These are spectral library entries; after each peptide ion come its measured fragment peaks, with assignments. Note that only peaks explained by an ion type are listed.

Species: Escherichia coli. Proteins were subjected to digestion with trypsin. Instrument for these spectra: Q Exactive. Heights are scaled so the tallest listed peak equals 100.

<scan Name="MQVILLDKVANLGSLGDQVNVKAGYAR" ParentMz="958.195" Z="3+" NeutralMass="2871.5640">
<MZ>185.164 213.159 228.134 243.080 244.129 260.106 333.190 359.174 466.240 472.259 537.278 585.343 665.373 878.486 916.985 966.516 977.551 1030.563 1088.077 1105.606 1201.160 1201.664 1260.632 1277.661 1534.801</MZ>
<RelativeIntensity>9 15 10 17 9 100 11 73 14 22 24 19 31 47 15 12 21 25 28 20 18 32 12 41 44</RelativeIntensity>
<ann>"int(VI-CO)" "int(VI)" "int(QV)" "b2-NH3" "int(DK)" "b2" "y6^2" "b3" "y4" "b4" "y5" "b5" "y6" "y8" "y18^2" "y19^2" "y9" "y20^2" "y21^2" "y10" "y23^2" "y23^2 iso1" "y12-NH3" "y12" "y15"</ann>
</scan>
Probability correct: 99%

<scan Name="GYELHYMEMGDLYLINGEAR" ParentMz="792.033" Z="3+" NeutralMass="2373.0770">
<MZ>102.055 104.053 110.072 136.076 158.092 172.072 175.119 187.071 193.097 221.092 228.134 229.130 246.156 249.160 251.150 273.135 277.154 286.139 301.114 301.129 304.096 350.134 432.220 529.236 543.255 546.263 572.282 600.278 659.347 763.341 772.431 894.381 935.494 1023.422 1154.464 1326.511 1439.593</MZ>
<RelativeIntensity>5 15 32 100 4 4 23 4 9 5 6 4 22 17 5 4 6 4 7 4 11 4 14 7 5 39 6 7 47 10 37 6 28 16 5 21 9</RelativeIntensity>
<ann>"imm E" "imm M" "imm H" "imm Y" "y1-NH3" "int(NG)" "y1" "int(GE)" "a2" "b2" "int(IN)" "y2-NH3" "y2" "int(LY-CO)" "int(LH)" "int(HY-CO)" "int(LY)" "int(GDL)" "int(NGE)" "int(HY)" "int(MGD)" "b3" "y4" "y5-NH3" "int(YELH)" "y5" "a5" "b5" "y6" "b6" "y7" "b7" "y8" "b8" "b9" "b11" "b12"</ann>
</scan>
Probability correct: 99%

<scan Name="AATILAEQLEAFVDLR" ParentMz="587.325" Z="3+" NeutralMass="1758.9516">
<MZ>120.081 143.081 175.119 226.119 288.203 399.262 403.231 502.298 649.368 720.404 849.445</MZ>
<RelativeIntensity>65 19 44 30 100 17 22 24 31 62 63</RelativeIntensity>
<ann>"imm F" "b2" "y1" "b3-H2O" "y2" "int(ATIL)" "y3" "y4" "y5" "y6" "y7"</ann>
</scan>
Probability correct: 99%